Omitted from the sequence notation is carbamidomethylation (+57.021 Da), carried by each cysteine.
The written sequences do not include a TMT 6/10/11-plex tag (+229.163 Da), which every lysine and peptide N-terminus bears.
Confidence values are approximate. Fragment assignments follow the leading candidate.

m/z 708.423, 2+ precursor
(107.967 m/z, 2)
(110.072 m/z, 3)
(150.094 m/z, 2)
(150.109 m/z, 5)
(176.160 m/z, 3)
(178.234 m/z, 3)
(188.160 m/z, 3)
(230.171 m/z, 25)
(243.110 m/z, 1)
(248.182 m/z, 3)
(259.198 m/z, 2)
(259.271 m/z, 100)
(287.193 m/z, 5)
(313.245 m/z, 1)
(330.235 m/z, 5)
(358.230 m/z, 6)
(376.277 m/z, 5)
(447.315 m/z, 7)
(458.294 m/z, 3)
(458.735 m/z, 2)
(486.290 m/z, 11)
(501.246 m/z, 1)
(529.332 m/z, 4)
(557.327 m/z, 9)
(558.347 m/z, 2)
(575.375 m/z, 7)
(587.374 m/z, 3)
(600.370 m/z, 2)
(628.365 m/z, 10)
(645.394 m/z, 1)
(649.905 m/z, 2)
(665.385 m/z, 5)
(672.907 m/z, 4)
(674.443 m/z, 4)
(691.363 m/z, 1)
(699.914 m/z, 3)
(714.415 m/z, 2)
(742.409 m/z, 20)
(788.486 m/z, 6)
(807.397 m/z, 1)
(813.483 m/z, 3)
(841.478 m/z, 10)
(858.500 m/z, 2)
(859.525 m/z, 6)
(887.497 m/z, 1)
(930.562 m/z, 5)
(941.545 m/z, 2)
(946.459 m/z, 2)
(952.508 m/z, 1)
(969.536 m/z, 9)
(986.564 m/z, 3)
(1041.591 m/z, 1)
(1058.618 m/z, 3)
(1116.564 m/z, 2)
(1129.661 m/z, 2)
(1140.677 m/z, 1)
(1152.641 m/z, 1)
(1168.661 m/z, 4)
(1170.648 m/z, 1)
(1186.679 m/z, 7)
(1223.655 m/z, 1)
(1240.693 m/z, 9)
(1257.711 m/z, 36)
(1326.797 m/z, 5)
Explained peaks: whole tag (230.171), a1 (259.198), b1 (287.193), a2 (330.235), b2 (358.230), y2 (447.315), a3 (458.294), b3 (486.290), a4 (529.332), b4 (557.327), y3-NH3 (558.347), y3 (575.375), a5 (600.370), b5 (628.365), y4 (674.443), precursor-NH3 2+ (699.914), a6 (714.415), b6 (742.409), y5 (788.486), a7 (813.483), b7 (841.478), y6 (859.525), y7 (930.562), a8 (941.545), b8-NH3 (952.508), b8 (969.536), y8-NH3 (1041.591), y8 (1058.618), y9 (1129.661), b9 (1326.797)
Top hit: GAQAANVQKA (0.99)
Mods: only the fixed ones | Calculated monoisotopic mass: 1414.8298 Da | Matched intensity: 45% | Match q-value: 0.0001

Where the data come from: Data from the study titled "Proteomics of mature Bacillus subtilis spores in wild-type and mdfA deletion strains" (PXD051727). The sample derives from Bacillus subtilis PY79. Experimental condition: strain: PY79; material: mature spores; extract: high pH reversed-phase peptide fraction; fraction: 4. The peptides result from digestion with trypsin. MS/MS acquired on Orbitrap Fusion.